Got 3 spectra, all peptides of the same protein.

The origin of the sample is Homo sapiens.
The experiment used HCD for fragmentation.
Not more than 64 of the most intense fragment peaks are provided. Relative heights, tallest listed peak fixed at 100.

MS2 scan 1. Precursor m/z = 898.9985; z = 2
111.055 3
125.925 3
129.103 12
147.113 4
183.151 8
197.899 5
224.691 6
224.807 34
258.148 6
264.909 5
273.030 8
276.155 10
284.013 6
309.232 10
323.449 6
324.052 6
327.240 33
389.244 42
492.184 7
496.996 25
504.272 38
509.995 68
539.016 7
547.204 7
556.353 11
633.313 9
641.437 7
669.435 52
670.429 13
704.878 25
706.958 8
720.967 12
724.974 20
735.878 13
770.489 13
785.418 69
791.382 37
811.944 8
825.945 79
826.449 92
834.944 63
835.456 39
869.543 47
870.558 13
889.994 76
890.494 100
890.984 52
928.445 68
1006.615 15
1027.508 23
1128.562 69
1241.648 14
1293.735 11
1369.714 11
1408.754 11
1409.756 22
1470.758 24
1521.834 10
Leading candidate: KVVTQITVHSAEDLEK [0.99]
Peak identities: 147.113 -> y1, 276.155 -> y2, 389.244 -> y3, 504.272 -> y4, 633.313 -> y5, 791.382 -> y7, 928.445 -> y8, 1027.508 -> y9, 1128.562 -> y10, 1241.648 -> y11, 1369.714 -> y12, 1470.758 -> y13, 735.878 -> y13²⁺, 785.418 -> y14²⁺, 834.944 -> y15²⁺, 327.240 -> b3, 556.353 -> b5, 669.435 -> b6, 770.489 -> b7, 869.543 -> b8, 1006.615 -> b9, 1293.735 -> b12, 1408.754 -> b13, 704.878 -> b13²⁺, 1521.834 -> b14, 825.945 -> b15²⁺, 129.103 -> y1-H2O, 258.148 -> y2-H2O, 826.449 -> y15-NH3²⁺, 309.232 -> b3-H2O, 641.437 -> a6, 889.994 -> precursor-H2O²⁺, 890.494 -> precursor-NH3²⁺

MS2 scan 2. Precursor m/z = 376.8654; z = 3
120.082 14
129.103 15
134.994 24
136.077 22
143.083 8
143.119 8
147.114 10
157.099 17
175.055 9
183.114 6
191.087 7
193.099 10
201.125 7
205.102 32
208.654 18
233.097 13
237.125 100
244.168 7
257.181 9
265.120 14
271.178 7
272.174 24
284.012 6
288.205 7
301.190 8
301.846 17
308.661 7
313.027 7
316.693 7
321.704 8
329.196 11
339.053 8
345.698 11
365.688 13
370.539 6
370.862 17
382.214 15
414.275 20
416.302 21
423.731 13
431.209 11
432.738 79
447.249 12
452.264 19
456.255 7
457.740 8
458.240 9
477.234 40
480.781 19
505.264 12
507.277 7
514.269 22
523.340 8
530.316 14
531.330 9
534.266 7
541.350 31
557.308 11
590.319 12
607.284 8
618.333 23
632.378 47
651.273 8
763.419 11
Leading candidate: TYTMTDIRK [0.99]
Peak identities: 147.114 -> y1, 416.302 -> y3, 208.654 -> y3²⁺, 531.330 -> y4, 632.378 -> y5, 316.693 -> y5²⁺, 763.419 -> y6, 382.214 -> y6²⁺, 432.738 -> y7²⁺, 514.269 -> y8²⁺, 265.120 -> b2, 129.103 -> y1-H2O, 423.731 -> y7-H2O²⁺, 505.264 -> y8-H2O²⁺, 237.125 -> a2, 370.862 -> precursor-H2O³⁺, 205.102 -> internal TM-CO, 233.097 -> internal TM, 136.077 -> imm(Y)

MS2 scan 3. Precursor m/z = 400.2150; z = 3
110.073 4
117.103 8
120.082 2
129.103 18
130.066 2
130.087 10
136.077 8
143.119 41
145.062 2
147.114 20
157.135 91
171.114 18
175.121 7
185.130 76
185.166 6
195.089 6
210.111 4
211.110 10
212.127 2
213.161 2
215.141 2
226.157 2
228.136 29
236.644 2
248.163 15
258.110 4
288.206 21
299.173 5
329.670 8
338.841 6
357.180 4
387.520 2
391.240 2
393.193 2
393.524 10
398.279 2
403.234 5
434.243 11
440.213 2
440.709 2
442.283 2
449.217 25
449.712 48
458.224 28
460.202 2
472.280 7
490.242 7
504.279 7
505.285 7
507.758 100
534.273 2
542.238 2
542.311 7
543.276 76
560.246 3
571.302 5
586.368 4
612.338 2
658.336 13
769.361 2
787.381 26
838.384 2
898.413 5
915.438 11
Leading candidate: LAVQESHWTK [0.99]
Peak identities: 147.114 -> y1, 248.163 -> y2, 434.243 -> y3, 571.302 -> y4, 658.336 -> y5, 329.670 -> y5²⁺, 787.381 -> y6, 915.438 -> y7, 458.224 -> y7²⁺, 507.758 -> y8²⁺, 338.841 -> y8³⁺, 543.276 -> y9²⁺, 185.130 -> b2, 129.103 -> y1-H2O, 130.087 -> y1-NH3, 898.413 -> y7-NH3, 449.217 -> y7-H2O²⁺, 449.712 -> y7-NH3²⁺, 534.273 -> y9-H2O²⁺, 157.135 -> a2, 143.119 -> internal AV-CO, 171.114 -> internal AV, 228.136 -> internal VQ, 258.110 -> internal QE, 299.173 -> internal AVQ, 357.180 -> internal VQE, 110.073 -> imm(H)

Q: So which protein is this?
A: Calpain-6 (CAPN6, Q9Y6Q1).

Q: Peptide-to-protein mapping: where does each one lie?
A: LAVQESHWTK (90-99), TYTMTDIRK (253-261), KVVTQITVHSAEDLEK (515-530).

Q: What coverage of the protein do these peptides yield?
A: The protein has 641 residues and they cover 35 of them (5%).